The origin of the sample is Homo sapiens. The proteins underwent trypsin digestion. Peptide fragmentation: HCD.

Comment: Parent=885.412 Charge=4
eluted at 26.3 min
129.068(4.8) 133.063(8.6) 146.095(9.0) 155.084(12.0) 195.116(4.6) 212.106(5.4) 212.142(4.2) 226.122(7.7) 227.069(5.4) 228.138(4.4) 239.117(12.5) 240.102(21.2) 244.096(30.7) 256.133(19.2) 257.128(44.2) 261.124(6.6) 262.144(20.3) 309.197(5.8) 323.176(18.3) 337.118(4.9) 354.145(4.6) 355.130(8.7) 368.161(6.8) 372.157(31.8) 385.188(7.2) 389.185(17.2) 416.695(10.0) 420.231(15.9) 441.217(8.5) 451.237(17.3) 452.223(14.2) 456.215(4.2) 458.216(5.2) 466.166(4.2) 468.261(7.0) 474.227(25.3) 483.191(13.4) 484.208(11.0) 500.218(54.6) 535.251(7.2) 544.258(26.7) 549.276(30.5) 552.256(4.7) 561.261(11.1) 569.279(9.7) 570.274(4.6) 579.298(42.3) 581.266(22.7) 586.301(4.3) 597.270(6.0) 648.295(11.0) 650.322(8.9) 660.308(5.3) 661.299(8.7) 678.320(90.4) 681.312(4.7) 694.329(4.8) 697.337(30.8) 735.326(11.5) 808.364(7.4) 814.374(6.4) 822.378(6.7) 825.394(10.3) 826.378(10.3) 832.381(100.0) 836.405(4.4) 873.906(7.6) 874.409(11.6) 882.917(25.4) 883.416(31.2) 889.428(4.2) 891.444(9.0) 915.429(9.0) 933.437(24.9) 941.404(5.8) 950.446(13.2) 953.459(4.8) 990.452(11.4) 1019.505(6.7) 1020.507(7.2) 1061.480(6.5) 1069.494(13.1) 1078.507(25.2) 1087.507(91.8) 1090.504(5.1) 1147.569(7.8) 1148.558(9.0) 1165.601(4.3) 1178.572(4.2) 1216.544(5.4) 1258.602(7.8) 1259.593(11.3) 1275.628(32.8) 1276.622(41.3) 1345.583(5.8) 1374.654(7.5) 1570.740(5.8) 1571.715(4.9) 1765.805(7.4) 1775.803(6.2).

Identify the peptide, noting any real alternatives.
DQQQPPQQQPSQQQQPPPQEEPGTPSSSPDDK, 99%

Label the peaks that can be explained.
155.084	internal PG
195.116	internal PP
226.122	internal QP
227.069	b2-NH3
244.096	b2
256.133	internal PGT
257.128	internal QQ
262.144	y2
323.176	internal QPP
354.145	b3-H2O
355.130	b3-NH3
372.157	b3
385.188	internal QQQ
416.695	y8^2
420.231	internal QPPP
441.217	internal QQPS
451.237	internal QQPP
452.223	internal PPQE
456.215	y4-H2O
458.216	y9-H2O^2
474.227	y4
483.191	b4-NH3
484.208	internal PQEE
500.218	b4
535.251	y11-H2O^2
544.258	y11^2
549.276	internal PPPQE
561.261	y5
569.279	a5
579.298	internal PPQQQ
581.266	internal PPQEE
597.270	b5
648.295	y6
678.320	internal PPPQEE
694.329	b6
697.337	internal PSQQQQ
735.326	y7
814.374	y8-H2O
832.381	y8
873.906	y17-H2O^2
874.409	y17-H2O^2+i
882.917	y17^2
883.416	y17^2+i
933.437	y9
950.446	b8
990.452	y10
1061.480	b9-NH3
1069.494	y11-H2O
1078.507	b9
1087.507	y11
1216.544	y12

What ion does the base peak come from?
Ion: y8. m/z: 832.381. Corresponds to the last 8 residues (PSSSPDDK), charge 1+.

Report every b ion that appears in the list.
b2, b3, b4, b5, b6, b8 and b9.

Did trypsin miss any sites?
The peptide contains none.